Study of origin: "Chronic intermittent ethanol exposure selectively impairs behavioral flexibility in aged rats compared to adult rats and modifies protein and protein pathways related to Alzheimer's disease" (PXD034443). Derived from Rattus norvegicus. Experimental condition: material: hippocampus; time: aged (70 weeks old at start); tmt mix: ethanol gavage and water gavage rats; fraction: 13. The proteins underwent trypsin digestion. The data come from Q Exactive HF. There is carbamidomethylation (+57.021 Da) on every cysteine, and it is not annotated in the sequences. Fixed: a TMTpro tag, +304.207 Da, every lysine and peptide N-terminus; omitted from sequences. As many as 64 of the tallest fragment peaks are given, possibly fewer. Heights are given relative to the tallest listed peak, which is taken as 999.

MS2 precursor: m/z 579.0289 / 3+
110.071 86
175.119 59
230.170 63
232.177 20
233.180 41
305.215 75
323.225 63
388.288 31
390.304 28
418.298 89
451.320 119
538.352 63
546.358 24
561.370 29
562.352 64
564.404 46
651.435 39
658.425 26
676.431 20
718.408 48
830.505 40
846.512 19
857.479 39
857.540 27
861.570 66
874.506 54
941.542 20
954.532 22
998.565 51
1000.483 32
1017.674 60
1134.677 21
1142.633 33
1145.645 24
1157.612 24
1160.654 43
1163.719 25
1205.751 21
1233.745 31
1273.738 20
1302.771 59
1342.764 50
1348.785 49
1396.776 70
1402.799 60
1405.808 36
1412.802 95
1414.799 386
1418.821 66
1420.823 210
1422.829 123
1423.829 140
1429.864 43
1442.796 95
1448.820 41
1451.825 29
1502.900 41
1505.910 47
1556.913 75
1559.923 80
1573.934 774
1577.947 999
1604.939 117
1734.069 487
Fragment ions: 451.320 y1 +K, 538.352 y2 +S, 651.435 y3 +L, 861.570 y5 +PL, 1017.674 y6 +R, 418.298 b1 +I, 546.358 b2 +Q, 718.408 b4 +GD, 874.506 b5 +R, 857.479 b5-NH3, 954.532 b6-NH3, 390.304 a1, 846.512 a5, 305.215 tag ion
Proposed peptides:
- IQGDRPLLSK, fairly confident
PTMs: only the fixed ones
Calculated mass: 1734.0649 Da
Mass error: -0.0 ppm
Share of listed intensity explained: 13%
Precursor neutral mass: 1734.065 Da
Order taken from the database: G3-D4, P6-L7